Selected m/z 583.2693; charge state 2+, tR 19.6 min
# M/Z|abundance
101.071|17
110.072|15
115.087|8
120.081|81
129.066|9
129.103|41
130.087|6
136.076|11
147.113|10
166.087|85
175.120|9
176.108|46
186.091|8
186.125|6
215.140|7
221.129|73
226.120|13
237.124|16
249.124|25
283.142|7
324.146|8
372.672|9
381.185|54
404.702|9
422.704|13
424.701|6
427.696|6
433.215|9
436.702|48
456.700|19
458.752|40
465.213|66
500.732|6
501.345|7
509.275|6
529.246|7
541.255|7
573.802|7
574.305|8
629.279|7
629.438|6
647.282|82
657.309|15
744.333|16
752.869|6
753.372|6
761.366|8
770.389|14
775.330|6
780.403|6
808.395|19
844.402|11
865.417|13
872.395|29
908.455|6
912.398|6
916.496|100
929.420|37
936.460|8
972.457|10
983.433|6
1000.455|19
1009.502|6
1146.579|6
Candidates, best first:
  M[Oxidation]LRDDPQGAF, probability 98%
Intensity explained: 51%
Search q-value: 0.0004
Protein match: Phosphomethylpyrimidine synthase (thiC, Q72C73)
Location: 420-429
Observed mass: 1164.524 Da
Stretches of unproven order: M1-D5
Matched peaks: 101.071 [immonium Q] | 120.081 [immonium F] | 129.066 [internal GA] | 166.087 [y1] | 226.120 [internal PQ] | 237.124 [y2] | 283.142 [internal PQG] | 324.146 [b5++] | 372.672 [b6++] | 427.696 [b7-H2O++] | 436.702 [b7++] | 456.700 [b8-NH3++] | 465.213 [b8++] | 500.732 [b9++] | 629.279 [b5-H2O] | 647.282 [b5] | 744.333 [b6] | 808.395 [b7-CH4SO] | 844.402 [a7] | 865.417 [b8-CH4SO] | 872.395 [b7] | 912.398 [b8-NH3] | 929.420 [b8] | 936.460 [b9-CH4SO] | 972.457 [a9] | 983.433 [b9-NH3] | 1000.455 [b9]

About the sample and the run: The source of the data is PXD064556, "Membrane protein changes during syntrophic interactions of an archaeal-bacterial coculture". The study covers Nitratidesulfovibrio vulgaris str. Hildenborough and Methanococcus maripaludis S2. The sample: material: whole cells; medium: CCMA medium, anaerobic, 37 °C; time: stationary phase. The peptides result from digestion with trypsin. Spectra from Orbitrap Exploris 480, fragmentation method HCD.